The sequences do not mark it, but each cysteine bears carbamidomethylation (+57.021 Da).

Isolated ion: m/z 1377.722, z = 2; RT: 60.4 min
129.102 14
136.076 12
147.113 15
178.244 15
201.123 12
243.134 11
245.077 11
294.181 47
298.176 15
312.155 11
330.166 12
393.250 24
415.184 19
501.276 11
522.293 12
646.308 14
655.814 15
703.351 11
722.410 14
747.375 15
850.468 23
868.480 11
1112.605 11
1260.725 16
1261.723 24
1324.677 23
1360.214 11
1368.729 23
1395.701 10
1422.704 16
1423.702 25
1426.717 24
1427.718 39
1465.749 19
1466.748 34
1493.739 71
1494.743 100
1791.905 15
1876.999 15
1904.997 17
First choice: QNSRP[+15.9949]YLFSNSLAPSIIGASLEVFK
ID confidence: 35%
Neutral mass: 2753.429 Da
Labelled peaks:
129.102 14 y1-H2O
136.076 12 imm. Y
147.113 15 y1
178.244 15 unassigned
201.123 12 internal SL
243.134 11 internal LE
245.077 11 unassigned
294.181 47 y2
298.176 15 internal PSI
312.155 11 internal SLE-H2O
330.166 12 internal SLE
393.250 24 y3
415.184 19 unassigned
501.276 11 unassigned
522.293 12 y4
646.308 14 unassigned
655.814 15 unassigned
703.351 11 b12-H2O^2
722.410 14 y6
747.375 15 unassigned
850.468 23 y8
868.480 11 unassigned
1112.605 11 unassigned
1260.725 16 y12
1261.723 24 y12 isotope
1324.677 23 unassigned
1360.214 11 unassigned
1368.729 23 precursor-H2O^2
1395.701 10 a12
1422.704 16 unassigned
1423.702 25 b12
1426.717 24 unassigned
1427.718 39 unassigned
1465.749 19 unassigned
1466.748 34 a13
1493.739 71 unassigned
1494.743 100 b13
1791.905 15 b16
1876.999 15 a17
1904.997 17 b17

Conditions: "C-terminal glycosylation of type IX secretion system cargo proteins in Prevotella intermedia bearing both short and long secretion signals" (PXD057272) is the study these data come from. Sample source (organism): Prevotella intermedia ATCC 25611 = DSM 20706. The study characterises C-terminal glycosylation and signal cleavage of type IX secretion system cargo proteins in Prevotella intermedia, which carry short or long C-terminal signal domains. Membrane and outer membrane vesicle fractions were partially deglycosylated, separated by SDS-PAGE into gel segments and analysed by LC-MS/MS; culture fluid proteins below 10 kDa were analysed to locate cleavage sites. Experimental condition: strain: ATCC 25611; medium: brain-heart infusion and tryptic soy broth with hemin, vitamin K and cysteine; time: 24 h growth. The peptides come from proteins digested with trypsin. Acquired on Orbitrap Fusion Lumos.